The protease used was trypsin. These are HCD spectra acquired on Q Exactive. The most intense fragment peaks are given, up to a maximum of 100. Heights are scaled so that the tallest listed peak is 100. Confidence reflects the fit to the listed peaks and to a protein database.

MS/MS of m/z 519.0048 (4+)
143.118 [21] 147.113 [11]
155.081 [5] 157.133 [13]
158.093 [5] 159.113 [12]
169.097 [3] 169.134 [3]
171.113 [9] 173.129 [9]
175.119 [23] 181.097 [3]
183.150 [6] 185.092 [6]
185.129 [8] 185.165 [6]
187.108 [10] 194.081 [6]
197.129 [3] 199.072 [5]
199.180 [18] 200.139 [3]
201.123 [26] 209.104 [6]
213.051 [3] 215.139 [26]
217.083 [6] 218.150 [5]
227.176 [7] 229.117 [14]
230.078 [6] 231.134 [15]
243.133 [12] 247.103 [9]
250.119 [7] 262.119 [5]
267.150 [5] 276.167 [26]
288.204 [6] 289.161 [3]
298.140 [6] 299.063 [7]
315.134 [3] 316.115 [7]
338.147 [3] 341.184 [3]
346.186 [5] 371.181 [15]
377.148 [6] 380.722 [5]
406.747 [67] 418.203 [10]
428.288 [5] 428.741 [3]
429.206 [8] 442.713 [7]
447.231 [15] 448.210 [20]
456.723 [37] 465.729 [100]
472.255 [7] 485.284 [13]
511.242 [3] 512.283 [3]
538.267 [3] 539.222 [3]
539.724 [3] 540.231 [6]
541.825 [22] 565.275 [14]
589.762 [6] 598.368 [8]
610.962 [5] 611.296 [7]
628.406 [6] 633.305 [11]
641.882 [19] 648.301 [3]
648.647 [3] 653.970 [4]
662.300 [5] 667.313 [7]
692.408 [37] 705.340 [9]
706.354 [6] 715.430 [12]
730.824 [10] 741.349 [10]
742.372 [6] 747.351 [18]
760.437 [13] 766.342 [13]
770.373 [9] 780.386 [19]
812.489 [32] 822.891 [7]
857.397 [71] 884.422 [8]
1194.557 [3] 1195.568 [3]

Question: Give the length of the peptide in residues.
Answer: Number of residues: 17.

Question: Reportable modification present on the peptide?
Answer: Nope.

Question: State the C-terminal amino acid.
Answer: Arginine, R.

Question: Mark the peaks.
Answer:
158.093 → y1-NH3+
175.119 → y1+
215.139 → a2+
243.133 → b2+
289.161 → y2+
346.186 → y3+
442.713 → y7++
447.231 → y4+
511.242 → y12+++
610.962 → y15+++
611.296 → y15+++ iso1
633.305 → y5+
653.970 → y16+++
662.300 → y10++
730.824 → y11++
747.351 → y6+
766.342 → y12++
822.891 → y13++
884.422 → y7+
1194.557 → y9+
1195.568 → y9+ iso1

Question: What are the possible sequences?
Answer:
* IESVIAHEYFHNWTGNR [99%]

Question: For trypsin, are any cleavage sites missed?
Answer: None present.

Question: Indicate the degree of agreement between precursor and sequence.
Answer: Compared with the calculated m/z (519.0039), the error amounts to +1.8 ppm.